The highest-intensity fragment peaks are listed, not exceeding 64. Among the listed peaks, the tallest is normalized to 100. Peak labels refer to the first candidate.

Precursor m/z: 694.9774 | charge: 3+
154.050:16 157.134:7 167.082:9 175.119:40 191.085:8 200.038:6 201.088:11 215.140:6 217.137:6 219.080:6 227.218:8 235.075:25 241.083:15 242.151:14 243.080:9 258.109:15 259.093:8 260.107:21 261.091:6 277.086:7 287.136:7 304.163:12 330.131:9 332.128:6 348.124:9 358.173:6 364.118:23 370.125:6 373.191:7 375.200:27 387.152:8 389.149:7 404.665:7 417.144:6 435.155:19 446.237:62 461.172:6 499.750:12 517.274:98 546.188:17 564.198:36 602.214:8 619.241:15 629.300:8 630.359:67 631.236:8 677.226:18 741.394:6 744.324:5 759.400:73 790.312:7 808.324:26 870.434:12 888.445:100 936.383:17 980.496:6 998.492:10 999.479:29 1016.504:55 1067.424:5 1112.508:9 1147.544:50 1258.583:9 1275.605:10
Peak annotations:
- 888.445: y8
- 517.274: y5
- 759.400: y7
- 630.359: y6
- 446.237: y4
- 1016.504: y9
- 1147.544: y10
- 175.119: y1
- 564.198: b5
- 999.479: y9-NH3
- 375.200: y3
- 808.324: b7
- 235.075: b2
- 364.118: b3
- 260.107: QM internal
- 435.155: b4
- 677.226: b6-H2O
- 546.188: b5-H2O
- 936.383: b8
- 258.109: QE internal
- 241.083: EE-H2O internal
- 242.151: IQ internal
- 304.163: y2
- 499.750: y9-H2O(2+)
- 870.434: y8-H2O
- 201.088: EA internal
- 1275.605: y11
- 998.492: y9-H2O
- 348.124: M[Oxidation]EA internal
- 243.080: EM-H2O internal
- 1258.583: y11-NH3
- 330.131: EAE internal
- 259.093: EE internal
- 387.152: QEE internal
- 629.300: y11-H2O(2+)
- 631.236: b6-CH4SO
- 277.086: M[Oxidation]E internal
- 373.191: MIQ internal
- 389.149: MQE internal
- 287.136: y2-NH3
- 790.312: b7-H2O
- 358.173: y3-NH3
- 332.128: AEM internal
- 741.394: y7-H2O
- 461.172: EAEM internal
- 261.091: EM internal
- 417.144: b4-H2O
- 744.324: b7-CH4SO
- 1067.424: b9
Candidate peptides:
- SM[Oxidation]EAEMIQMQEELAAAER	99%
Modifications: oxidation on M2
Share of listed intensity explained: 90%
Bond coverage: 15 of 17
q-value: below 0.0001
Protein match: Myosin-9 isoform X1 (myh9b, A0AC58J082)
Organism: Danio rerio
Observed mass: 2081.910 Da

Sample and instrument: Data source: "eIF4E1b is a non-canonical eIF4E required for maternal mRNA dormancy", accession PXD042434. The sample under study is from Danio rerio. The protease here was trypsin. Fragmented by HCD.